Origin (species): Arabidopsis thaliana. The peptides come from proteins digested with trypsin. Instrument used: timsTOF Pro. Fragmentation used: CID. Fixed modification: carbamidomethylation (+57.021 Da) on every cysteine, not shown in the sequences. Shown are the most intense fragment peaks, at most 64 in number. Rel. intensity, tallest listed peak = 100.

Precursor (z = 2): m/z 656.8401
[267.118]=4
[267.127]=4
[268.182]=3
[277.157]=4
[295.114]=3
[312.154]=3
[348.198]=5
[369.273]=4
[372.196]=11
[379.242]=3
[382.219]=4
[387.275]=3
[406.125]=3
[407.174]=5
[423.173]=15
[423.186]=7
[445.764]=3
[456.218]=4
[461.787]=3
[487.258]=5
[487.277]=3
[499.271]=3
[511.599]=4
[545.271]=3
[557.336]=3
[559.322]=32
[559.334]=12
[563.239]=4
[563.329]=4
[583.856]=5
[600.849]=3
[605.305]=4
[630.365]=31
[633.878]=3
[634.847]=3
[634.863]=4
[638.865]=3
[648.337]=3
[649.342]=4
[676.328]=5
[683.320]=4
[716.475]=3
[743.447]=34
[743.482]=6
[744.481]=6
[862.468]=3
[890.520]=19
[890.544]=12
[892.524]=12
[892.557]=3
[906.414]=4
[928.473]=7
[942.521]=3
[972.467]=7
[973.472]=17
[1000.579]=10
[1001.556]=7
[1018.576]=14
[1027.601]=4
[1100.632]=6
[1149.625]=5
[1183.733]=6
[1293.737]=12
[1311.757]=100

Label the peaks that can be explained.
  387.275 y(3) +LVR
  559.322 y(5) +GD
  630.365 y(6) +A
  743.447 y(7) +L
  890.520 y(8) +F
  445.764 y(8)++
  1018.576 y(9) +Q
  1149.625 y(10) +M
  295.114 b(2) +YM
  423.173 b(3) +Q
  683.320 b(5) +FL
  1000.579 y(9)-H2O
  1001.556 y(9)-NH3
  267.118 a(2)
  648.337 parent-NH3++

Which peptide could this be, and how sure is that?
YMQFLAGDLVR [confident, 99%]

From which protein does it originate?
(S)-ureidoglycine aminohydrolase cupin domain-containing protein (Q8LCZ1), residues 102 to 112 (other genes whose proteins hold it: 3).

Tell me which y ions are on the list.
y3, y5, y6, y7, y8, y9 and y10.

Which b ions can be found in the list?
b2, b3 and b5.